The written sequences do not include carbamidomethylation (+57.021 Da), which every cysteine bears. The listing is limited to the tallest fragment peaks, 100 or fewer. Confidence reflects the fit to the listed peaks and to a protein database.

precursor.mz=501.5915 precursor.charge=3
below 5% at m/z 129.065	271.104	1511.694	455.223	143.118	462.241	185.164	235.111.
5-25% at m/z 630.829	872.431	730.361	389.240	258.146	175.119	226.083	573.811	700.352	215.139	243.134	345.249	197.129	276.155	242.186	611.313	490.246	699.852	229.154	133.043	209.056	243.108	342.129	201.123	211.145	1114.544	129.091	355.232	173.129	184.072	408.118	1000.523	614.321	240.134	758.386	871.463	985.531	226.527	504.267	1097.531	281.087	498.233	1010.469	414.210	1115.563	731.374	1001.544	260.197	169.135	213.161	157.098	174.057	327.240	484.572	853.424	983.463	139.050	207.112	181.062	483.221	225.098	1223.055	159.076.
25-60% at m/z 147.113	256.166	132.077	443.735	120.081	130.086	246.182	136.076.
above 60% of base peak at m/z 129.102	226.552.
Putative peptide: NQNFLRPEDIEK (very high)
Calculated mass: 1501.7525 Da
Matched intensity: 39%
Bonds covered: 8 of 11
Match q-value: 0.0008
Observed mass: 1501.753 Da
Interpreted peaks: Imm-F = 120.081, y1-H2O+ = 129.102, y1-NH3+ = 130.086, y1+ = 147.113, b2-H2O+ = 225.098, b2-NH3+ = 226.083, b2+ = 243.108, y2-H2O+ = 258.146, y2+ = 276.155, int(PED) = 342.129, y3+ = 389.240, y7++ = 443.735, int(RPED) = 498.233, y4+ = 504.267, y9++ = 573.811, y10++ = 630.829, y6+ = 730.361, b7-NH3+ = 853.424

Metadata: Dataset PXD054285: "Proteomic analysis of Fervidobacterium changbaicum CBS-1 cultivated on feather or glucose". Organism of origin: Fervidobacterium changbaicum. The sample: strain: CBS-1; genome: CP026721. Proteins were cut into peptides with trypsin. Instrument: Orbitrap Exploris 480.